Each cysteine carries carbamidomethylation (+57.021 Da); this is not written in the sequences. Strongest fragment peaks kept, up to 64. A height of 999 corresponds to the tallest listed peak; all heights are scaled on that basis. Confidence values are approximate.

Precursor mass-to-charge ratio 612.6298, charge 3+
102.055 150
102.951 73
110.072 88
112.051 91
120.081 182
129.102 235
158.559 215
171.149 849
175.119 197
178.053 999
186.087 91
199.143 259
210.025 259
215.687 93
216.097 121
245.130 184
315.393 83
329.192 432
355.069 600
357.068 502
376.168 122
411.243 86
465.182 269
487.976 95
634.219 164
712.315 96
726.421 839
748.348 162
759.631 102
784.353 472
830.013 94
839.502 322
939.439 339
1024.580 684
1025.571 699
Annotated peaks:
  784.353 y6
  939.439 b8
  175.119 y1
  102.055 imm(E)
  712.315 b6
  110.072 imm(H)
  411.243 y3
Interpretation: [-17.0265]-QDEKLDINIDEEVHR
Reliability: good
Runners-up: nothing close
Mods: cyclisation to pyroglutamate on the N-terminus; Precursor mass error: -1.2 ppm; Bond coverage: 5 of 14; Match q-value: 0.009; From protein: Acetyl-coenzyme A carboxylase carboxyl transferase subunit alpha (accA, P0ABD6); Organism: Escherichia coli; Measured neutral mass: 1834.868 Da; Order not shown by the fragments: Q1-D6, I7-N8, D10-E12, V13-H14

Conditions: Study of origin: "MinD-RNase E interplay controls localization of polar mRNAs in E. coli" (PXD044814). Species of origin: Escherichia coli. Conditions of this sample: strain: chi1488 (minicell-producing); material: minicells (cell poles); extract: anti-GFP pull-down of MS2-GFP-bound RNA, on-bead tryptic digest. The proteins were cleaved with trypsin. The mass spectrometer was Q Exactive Plus. Where isotope peaks gave a fragment's charge, it was converted to its singly charged m/z.